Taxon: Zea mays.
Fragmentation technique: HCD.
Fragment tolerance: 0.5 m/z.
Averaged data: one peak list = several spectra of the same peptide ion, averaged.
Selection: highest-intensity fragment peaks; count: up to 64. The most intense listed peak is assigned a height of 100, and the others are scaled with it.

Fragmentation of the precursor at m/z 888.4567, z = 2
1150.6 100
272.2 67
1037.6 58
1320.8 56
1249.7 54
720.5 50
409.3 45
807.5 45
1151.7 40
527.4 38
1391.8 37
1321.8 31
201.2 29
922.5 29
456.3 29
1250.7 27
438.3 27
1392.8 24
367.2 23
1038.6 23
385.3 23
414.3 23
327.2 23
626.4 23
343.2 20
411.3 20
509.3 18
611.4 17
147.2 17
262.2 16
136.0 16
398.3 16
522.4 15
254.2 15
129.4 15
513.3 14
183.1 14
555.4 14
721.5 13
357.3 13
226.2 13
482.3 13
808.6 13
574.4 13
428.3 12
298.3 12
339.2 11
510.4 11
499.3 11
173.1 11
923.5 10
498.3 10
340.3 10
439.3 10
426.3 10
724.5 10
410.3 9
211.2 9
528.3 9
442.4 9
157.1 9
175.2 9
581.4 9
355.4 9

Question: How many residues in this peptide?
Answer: Peptide length = 17 residues.

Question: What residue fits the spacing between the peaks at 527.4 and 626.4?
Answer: Subtraction gives 99.0, which matches the residue mass of valine (V) (99.1).

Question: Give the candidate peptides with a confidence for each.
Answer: EAALAAVLDDSPTIFDK
Estimated probability: 99%
Other contenders: none close

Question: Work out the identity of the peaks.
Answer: y1 at 147.2 | a2 at 173.1 | b2-H2O at 183.1 | b2 at 201.2 | b3-H2O at 254.2 | y2 at 262.2 | b3 at 272.2 | a4 at 357.3 | b4-H2O at 367.2 | b4 at 385.3 | y3 at 409.3 | y3 13C at 410.3 | a5 at 428.3 | b5-H2O at 438.3 | b5-H2O 13C at 439.3 | b5 at 456.3 | a6 at 499.3 | b6-H2O at 509.3 | y4 at 522.4 | b6 at 527.4 | b6 13C at 528.3 | b7 at 626.4 | y6 at 720.5 | y7 at 807.5 | y7 13C at 808.6 | y8 at 922.5 | y8 13C at 923.5 | y9 at 1037.6 | y10 at 1150.6 | y10 13C at 1151.7 | y11 at 1249.7 | y11 13C at 1250.7 | y12 at 1320.8 | y12 13C at 1321.8 | y13 at 1391.8 | y13 13C at 1392.8

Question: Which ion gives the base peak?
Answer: It is y10 at m/z 1150.6: the last 10 residues (LDDSPTIFDK), charge 1+.

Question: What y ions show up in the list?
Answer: y1, y2, y3, y4, y6, y7, y8, y9, y10, y11, y12 and y13.

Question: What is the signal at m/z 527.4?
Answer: At m/z 527.4 the ion is b6, which denotes the first 6 residues (EAALAA), charge 1+.